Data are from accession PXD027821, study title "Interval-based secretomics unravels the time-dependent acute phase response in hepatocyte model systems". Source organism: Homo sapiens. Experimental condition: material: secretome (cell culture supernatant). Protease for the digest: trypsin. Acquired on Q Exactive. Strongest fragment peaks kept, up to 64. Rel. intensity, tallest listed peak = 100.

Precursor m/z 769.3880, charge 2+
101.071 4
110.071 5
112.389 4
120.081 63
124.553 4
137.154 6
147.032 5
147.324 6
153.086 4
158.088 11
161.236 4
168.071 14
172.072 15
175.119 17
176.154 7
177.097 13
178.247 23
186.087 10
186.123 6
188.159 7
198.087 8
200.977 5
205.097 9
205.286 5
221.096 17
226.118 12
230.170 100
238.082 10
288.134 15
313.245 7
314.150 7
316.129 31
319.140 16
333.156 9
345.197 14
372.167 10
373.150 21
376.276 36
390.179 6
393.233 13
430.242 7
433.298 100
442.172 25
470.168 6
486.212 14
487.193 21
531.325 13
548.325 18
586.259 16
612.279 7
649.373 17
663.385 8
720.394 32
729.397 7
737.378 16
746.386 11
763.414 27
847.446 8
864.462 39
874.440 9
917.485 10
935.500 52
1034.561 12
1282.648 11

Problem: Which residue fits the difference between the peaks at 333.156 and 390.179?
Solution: The peaks are 57.023 apart, matching glycine (G) with residue mass 57.021.

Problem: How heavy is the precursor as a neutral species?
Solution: The m/z less the proton mass (1.00728), all multiplied by 2, is 1536.761 Da.

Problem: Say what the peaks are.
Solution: tag ion (230.170), y2 (433.298), immonium F (120.081), y7 (935.500), y6 (864.462), y1 (376.276), b3-NH3 (316.129), y5 (763.414), b5-NH3 (487.193), b4-NH3 (373.150), y3 (548.325), y4 (649.373), b6-NH3 (586.259), int(FGN) (319.140), int(GN) (172.072), b5-H2O (486.212), y8 (1034.561), y5-NH3 (746.386), y7-H2O (917.485), b2 (186.087), b4-H2O (372.167), b3 (333.156), int(GF) (205.097), b4 (390.179), a1 (101.071)

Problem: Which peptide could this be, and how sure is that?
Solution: QGFGNVATNTDGK(tmt)
Assignment confidence: 90%
Could also be: n/a

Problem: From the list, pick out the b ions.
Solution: b2, b3 and b4.

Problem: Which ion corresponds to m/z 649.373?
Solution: The peak at m/z 649.373 belongs to y4, i.e. the last 4 residues (TDGK), charge 1+.